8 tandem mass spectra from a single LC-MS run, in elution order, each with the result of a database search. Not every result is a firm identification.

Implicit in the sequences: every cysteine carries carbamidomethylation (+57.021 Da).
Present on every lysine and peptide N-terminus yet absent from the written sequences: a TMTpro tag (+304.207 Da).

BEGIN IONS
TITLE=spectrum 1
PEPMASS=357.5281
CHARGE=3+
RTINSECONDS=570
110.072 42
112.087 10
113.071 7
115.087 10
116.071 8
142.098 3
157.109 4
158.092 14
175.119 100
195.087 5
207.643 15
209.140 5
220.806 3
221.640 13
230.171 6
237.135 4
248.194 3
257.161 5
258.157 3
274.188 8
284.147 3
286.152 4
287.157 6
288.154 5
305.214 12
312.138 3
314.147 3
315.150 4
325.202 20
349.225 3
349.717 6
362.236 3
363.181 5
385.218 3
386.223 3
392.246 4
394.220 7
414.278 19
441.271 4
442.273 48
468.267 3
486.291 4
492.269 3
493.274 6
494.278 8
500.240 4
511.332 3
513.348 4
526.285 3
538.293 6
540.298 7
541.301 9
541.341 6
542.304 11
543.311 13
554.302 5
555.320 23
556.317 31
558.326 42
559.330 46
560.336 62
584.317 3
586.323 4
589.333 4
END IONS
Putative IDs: not identified

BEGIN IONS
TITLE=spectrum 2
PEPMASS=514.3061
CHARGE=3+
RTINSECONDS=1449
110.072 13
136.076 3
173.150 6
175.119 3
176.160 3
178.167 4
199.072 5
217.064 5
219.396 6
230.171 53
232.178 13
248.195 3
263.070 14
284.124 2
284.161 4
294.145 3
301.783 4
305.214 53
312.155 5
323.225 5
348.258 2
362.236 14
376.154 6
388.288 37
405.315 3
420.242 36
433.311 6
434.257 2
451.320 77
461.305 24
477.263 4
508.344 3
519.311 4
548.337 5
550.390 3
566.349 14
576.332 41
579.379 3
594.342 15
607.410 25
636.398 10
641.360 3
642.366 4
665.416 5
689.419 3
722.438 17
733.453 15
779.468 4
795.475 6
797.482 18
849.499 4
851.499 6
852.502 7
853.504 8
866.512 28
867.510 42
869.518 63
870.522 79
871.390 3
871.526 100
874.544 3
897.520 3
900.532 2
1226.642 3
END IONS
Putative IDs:
#1 DRLGSAWK | 0.15
#2 HFLHNHK | 0.10
Peak annotations (best match):
- y1, 451.32
- y4, 795.48
- y5, 852.50
- b1, 420.24
- b2, 576.33
- b3, 689.42
- y1-H2O, 433.31
- a2, 548.34
- tag ion, 305.21

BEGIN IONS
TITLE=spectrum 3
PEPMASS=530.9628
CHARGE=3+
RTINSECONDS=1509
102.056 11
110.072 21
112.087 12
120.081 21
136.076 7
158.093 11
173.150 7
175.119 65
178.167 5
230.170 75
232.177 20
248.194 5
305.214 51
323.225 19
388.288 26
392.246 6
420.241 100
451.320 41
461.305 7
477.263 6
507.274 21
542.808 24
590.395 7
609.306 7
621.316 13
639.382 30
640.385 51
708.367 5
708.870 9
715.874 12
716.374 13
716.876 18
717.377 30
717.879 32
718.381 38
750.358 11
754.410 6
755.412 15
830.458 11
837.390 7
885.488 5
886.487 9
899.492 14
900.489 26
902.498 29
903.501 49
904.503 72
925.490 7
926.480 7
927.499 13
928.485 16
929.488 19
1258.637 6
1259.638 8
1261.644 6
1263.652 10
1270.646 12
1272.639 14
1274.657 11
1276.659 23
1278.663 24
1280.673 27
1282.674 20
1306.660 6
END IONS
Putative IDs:
#1 SDGGESFKR | 0.85
Formula: C56[13C]14H113N15[15N]4O22
Theoretical neutral mass: 1589.8659 Da
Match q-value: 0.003
Peak annotations:
- y1, 175.12
- y7^2+, 542.81
- b1, 392.25
- b2, 507.27
- b4, 621.32
- b5, 750.36
- b6, 837.39
- y1-NH3, 158.09
- y2-NH3, 590.40
- immonium E, 102.06
- immonium R-NH3, 112.09
- immonium F, 120.08
- tag ion, 305.21

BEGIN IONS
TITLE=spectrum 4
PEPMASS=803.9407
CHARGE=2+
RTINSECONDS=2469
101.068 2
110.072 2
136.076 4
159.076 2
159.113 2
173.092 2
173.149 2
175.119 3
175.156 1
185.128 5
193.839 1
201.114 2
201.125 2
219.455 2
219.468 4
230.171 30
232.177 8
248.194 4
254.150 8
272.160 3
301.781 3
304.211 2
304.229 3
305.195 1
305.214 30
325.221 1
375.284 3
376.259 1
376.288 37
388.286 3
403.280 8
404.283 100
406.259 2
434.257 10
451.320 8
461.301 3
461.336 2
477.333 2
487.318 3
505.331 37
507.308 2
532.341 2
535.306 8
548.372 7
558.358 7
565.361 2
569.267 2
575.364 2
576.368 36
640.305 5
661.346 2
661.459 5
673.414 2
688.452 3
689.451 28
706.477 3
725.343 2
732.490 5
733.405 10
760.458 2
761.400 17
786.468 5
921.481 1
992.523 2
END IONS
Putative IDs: no reliable match

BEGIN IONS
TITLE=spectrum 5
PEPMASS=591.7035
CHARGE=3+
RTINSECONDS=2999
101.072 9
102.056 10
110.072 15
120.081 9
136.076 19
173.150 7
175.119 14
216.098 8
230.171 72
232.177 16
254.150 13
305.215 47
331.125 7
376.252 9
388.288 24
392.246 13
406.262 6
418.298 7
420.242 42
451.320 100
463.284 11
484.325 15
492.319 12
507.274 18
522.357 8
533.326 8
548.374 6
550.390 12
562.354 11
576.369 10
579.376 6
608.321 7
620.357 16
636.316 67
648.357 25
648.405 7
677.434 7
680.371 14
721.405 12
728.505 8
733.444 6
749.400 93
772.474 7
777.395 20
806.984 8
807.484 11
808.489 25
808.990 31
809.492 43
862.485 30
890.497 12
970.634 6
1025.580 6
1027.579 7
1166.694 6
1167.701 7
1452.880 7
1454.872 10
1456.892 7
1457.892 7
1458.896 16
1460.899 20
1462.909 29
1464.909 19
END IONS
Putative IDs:
#1 DIDELKK | 0.85
Formula: C61[13C]21H140N12[15N]6O23
Theoretical neutral mass: 1772.0865 Da
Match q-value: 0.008
Peak annotations:
- y1, 451.32
- y6^2+, 677.43
- b1, 420.24
- b2, 533.33
- b3, 648.36
- b4, 777.40
- a1, 392.25
- a3, 620.36
- a4, 749.40
- immonium E, 102.06
- tag ion, 305.22

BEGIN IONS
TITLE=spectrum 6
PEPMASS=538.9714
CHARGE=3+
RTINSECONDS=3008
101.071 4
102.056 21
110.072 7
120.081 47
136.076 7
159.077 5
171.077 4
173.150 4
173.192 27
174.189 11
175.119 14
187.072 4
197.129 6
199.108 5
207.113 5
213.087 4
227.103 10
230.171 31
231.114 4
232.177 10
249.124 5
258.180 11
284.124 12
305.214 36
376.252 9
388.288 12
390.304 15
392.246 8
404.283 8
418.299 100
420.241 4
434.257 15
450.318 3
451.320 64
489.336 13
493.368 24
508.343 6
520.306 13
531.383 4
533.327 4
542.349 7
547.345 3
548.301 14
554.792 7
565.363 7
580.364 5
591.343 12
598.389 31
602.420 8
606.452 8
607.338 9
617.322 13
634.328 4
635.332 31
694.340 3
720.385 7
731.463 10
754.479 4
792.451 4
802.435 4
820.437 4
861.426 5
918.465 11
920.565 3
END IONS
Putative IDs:
#1 ENSPEGVFK | 0.95
Formula: C60[13C]14H117N13[15N]4O22
Theoretical neutral mass: 1613.8910 Da
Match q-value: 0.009
Peak annotations:
- y1, 451.32
- y2, 598.39
- y4, 754.48
- b1, 434.26
- b2, 548.30
- b3, 635.33
- b5, 861.43
- b3-H2O, 617.32
- a2, 520.31
- a3, 607.34
- int PEG, 284.12
- immonium E, 102.06
- immonium F, 120.08
- tag ion, 305.21

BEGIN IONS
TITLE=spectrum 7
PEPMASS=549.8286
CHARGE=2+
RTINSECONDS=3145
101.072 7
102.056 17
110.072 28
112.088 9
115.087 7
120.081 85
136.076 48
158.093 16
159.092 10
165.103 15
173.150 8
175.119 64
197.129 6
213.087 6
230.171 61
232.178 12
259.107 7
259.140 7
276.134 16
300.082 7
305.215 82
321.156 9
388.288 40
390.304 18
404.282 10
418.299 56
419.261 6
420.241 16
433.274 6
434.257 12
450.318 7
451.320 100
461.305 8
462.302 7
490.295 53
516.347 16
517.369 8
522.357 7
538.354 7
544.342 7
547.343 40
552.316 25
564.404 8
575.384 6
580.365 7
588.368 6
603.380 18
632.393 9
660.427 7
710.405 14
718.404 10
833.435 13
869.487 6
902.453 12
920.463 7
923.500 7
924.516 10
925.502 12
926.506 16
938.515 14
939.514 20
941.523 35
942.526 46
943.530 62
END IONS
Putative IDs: unidentified

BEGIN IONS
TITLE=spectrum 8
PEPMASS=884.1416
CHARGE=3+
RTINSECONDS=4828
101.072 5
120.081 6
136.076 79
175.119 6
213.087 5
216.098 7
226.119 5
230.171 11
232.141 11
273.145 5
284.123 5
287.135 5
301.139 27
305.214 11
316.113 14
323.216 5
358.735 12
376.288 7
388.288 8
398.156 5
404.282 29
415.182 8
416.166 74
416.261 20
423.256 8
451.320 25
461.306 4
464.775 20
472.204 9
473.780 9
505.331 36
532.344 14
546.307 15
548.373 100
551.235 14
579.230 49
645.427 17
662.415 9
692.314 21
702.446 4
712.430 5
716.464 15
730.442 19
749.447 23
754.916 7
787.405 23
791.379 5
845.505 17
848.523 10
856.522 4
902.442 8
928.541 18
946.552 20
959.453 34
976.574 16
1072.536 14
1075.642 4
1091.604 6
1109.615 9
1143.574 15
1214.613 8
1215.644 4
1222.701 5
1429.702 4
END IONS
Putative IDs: no peptide assigned
Seems to contain ions of: VQLAETYLSQAALGDANADAIGR, charge 3, m/z 884.47; its peaks: y1 175.12, y2 232.14, y4 416.26, b2 532.34, b3 645.43, b4 716.46, y8 787.41, b5 845.51, b6 946.55, y10 959.45, y11 1072.54, b7 1109.62, y12 1143.57, y13 1214.61, b8 1222.70, y15 1429.70

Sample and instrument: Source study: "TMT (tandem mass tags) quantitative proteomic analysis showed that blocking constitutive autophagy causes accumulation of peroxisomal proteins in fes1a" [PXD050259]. Sample species: Arabidopsis thaliana. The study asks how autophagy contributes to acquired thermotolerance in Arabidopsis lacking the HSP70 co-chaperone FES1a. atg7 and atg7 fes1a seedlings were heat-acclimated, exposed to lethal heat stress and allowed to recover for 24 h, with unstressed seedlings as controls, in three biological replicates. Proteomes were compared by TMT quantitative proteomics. The sample: material: seedlings; medium: MS solid medium. enzyme=trypsin. MS/MS on Q Exactive HF, fragmentation by HCD.